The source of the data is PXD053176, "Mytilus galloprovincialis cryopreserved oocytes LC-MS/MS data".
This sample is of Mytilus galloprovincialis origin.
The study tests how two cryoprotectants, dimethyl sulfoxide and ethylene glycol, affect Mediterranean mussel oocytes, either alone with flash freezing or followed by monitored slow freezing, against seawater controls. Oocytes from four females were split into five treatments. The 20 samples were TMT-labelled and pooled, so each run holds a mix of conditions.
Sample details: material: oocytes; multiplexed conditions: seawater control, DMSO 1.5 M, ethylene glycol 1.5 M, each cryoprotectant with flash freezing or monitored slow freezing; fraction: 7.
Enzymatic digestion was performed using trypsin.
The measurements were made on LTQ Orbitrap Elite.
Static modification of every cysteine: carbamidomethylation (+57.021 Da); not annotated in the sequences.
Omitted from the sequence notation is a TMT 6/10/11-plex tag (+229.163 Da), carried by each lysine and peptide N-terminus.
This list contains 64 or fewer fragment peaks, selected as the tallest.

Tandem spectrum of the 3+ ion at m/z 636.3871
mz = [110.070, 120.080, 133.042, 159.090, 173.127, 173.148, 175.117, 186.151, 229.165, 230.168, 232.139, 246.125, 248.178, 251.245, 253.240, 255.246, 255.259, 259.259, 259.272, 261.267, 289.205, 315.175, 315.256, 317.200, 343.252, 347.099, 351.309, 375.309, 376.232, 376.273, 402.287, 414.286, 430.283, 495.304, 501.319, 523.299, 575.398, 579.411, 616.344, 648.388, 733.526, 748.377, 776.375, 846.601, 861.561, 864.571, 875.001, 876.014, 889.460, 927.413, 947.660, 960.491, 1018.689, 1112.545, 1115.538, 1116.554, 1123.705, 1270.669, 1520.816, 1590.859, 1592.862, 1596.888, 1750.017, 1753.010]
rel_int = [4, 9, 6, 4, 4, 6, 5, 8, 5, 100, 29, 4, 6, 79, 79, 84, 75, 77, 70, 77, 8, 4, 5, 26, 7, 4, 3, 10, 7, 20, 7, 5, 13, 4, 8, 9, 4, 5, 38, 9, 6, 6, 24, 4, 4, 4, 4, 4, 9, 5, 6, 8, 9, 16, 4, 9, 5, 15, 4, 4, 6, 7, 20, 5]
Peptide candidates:
1) SIADCIATLKK - confident
Mods: only the fixed ones
Chemical formula: C76[13C]12H154N17[15N]3O23S
Mass error: -7.1 ppm
Share of listed intensity explained: 27%
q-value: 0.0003
Neutral mass: 1906.139 Da
Residues the ladder does not order: none
Peak assignments: Imm-C(cam) (133.042) | cleaved tag (230.168) | a1 (289.205) | b1 (317.200) | y1 (376.273) | a2 (402.287) | b2 (430.283) | b3 (501.319) | b4 (616.344) | y2 (733.526) | a5 (748.377) | b5 (776.375) | y3 (846.601) | b6 (889.460) | y4 (947.660) | b7 (960.491) | y5 (1018.689)